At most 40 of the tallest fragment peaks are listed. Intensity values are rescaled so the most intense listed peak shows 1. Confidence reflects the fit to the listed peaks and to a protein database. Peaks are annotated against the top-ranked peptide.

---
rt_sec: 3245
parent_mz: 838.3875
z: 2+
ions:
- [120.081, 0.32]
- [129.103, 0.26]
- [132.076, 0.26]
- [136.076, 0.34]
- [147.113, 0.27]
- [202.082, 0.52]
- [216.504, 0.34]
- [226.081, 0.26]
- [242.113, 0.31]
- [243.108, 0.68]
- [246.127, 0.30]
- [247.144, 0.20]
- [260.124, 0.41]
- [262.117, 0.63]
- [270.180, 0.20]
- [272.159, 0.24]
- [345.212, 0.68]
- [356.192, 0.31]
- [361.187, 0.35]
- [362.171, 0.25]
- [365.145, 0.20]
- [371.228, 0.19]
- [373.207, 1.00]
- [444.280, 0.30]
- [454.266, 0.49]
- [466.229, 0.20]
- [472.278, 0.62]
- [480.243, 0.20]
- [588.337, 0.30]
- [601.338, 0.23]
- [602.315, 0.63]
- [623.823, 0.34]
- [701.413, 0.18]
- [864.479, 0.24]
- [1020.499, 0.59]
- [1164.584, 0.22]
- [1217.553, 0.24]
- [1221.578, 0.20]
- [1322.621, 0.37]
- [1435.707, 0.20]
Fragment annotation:
m/z 202.082: b2
m/z 136.076: imm Y
m/z 588.337: y5
m/z 147.113: y1
m/z 129.103: y1-H2O
m/z 864.479: y7
m/z 1164.584: y10
m/z 365.145: b3
m/z 371.228: y3-NH3
m/z 701.413: y6
Likeliest peptide: SNYM(+15.99)DGQYLAEQIK
Chance of being right: 0.99
Next best: none close
Modified residues: oxidation on M4
Intensity explained: 19%
Order not shown by the fragments: S1-N2, D5-Q7, A10-I13

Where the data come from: The digest was prepared with trypsin. MS/MS on Q Exactive HF-X, fragmentation by HCD.